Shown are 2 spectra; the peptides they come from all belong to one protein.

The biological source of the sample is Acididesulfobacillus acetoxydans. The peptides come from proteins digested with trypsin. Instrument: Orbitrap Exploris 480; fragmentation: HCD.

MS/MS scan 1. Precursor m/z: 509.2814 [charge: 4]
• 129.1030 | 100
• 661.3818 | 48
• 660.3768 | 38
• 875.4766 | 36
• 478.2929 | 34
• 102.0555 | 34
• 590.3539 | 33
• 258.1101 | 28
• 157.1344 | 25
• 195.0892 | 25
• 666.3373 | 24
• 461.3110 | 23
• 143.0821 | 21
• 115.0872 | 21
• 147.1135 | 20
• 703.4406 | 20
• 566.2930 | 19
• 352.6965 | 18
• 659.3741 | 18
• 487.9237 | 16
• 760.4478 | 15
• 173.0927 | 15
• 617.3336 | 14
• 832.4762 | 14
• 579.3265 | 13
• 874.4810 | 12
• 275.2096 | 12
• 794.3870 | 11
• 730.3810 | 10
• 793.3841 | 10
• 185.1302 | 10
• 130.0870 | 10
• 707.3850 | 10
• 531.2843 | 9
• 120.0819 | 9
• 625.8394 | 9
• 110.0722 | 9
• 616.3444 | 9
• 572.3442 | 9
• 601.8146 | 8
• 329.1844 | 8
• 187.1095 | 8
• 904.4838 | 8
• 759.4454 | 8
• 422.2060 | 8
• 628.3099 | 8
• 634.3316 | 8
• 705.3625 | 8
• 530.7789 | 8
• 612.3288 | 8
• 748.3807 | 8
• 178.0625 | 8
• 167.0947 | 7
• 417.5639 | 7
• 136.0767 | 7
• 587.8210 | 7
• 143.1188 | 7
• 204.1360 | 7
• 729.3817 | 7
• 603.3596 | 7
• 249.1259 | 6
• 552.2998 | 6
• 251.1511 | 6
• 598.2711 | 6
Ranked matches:
- ALKDFEGKGNAAELESVKK - almost certain, 99%
Assignments:
mz,ion
147.1135,y1 +K
275.2096,y2 +K
461.3110,y4 +SV
590.3539,y5 +E
703.4406,y6 +L
832.4762,y7 +E
617.3336,y17^3
185.1302,b2 +AL
530.7789,b10^2
566.2930,b11^2 +A
601.8146,b12^2 +A
666.3373,b13^2 +E
129.1030,y1-18
130.0870,y1-17
572.3442,y5-18
157.1344,a2
102.0555,immonium E
120.0819,immonium F
531.2843,b10^2 iso1

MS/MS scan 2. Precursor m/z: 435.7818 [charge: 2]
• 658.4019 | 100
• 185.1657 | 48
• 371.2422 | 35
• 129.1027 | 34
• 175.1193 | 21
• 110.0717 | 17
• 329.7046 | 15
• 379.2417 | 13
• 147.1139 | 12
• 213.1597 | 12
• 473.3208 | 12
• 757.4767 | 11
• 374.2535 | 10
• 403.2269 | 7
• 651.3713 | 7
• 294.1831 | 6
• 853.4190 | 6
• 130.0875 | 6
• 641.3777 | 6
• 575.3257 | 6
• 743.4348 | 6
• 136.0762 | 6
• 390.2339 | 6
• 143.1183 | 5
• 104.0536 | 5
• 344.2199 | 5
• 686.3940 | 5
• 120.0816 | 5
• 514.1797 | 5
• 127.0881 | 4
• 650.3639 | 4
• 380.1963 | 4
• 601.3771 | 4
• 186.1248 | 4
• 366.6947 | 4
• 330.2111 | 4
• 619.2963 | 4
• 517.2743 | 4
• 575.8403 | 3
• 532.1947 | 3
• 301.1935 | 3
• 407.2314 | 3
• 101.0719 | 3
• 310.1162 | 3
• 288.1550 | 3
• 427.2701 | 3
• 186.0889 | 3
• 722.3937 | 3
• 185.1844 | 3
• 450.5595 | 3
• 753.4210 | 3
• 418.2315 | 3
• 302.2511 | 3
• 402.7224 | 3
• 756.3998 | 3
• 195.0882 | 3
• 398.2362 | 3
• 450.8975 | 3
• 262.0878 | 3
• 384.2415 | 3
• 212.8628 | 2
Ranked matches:
- LVGQVAKR - almost certain, 99%
Assignments:
mz,ion
175.1193,y1 +R
374.2535,y3 +AK
473.3208,y4 +V
601.3771,y5 +Q
301.1935,y5^2
658.4019,y6 +G
329.7046,y6^2
757.4767,y7 +V
379.2417,y7^2
213.1597,b2 +LV
398.2362,b4 +GQ
641.3777,y6-17
185.1657,a2
427.2701,p-17^2
186.0889,internal GQ
101.0719,immonium Q

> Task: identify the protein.
Chaperone protein DnaK (dnaK, A0A8S0WDN3).

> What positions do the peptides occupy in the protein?
LVGQVAKR (49-56), ALKDFEGKGNAAELESVKK (520-538).

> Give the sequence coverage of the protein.
Sequence coverage is 4% (27 of 615 residues).